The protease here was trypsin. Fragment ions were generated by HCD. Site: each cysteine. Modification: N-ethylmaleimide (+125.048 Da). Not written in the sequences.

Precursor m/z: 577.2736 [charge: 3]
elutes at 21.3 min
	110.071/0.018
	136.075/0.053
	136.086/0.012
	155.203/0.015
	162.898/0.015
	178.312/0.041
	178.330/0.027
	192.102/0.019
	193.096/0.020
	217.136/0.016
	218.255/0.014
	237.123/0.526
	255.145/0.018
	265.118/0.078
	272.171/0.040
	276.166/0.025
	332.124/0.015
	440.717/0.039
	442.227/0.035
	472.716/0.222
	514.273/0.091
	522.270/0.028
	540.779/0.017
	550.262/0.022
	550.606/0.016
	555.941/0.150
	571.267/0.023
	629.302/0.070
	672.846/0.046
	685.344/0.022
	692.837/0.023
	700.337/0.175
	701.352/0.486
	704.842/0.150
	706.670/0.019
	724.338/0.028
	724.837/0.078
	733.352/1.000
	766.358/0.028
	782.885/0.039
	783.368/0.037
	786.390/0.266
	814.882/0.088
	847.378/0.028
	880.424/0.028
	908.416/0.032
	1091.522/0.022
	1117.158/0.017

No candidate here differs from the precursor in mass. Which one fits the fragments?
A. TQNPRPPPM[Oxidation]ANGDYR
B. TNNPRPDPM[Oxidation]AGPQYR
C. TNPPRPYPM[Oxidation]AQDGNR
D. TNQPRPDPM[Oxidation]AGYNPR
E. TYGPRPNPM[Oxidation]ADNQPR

Answer E: TYGPRPNPM[Oxidation]ADNQPR. b and y ions matched: 1 for A, 1 for B, 2 for C, 2 for D and 12 for E.

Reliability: firm
Fragment matches: 272.171 y2, 514.273 y4, 629.302 y5, 700.337 y6, 847.378 y7, 472.716 y8^2, 704.842 y12^2, 733.352 y13^2, 814.882 y14^2, 265.118 b2, 786.390 b7, 442.227 b8^2, 255.145 y2-NH3, 880.424 y8-CH4SO, 440.717 y8-CH4SO^2, 1091.522 y10-CH4SO, 672.846 y12-CH4SO^2, 701.352 y13-CH4SO^2, 724.338 y13-H2O^2, 724.837 y13-NH3^2, 782.885 y14-CH4SO^2, 237.123 a2, 555.941 precursor-CH4SO^3, 571.267 precursor-H2O^3, 136.075 imm. Y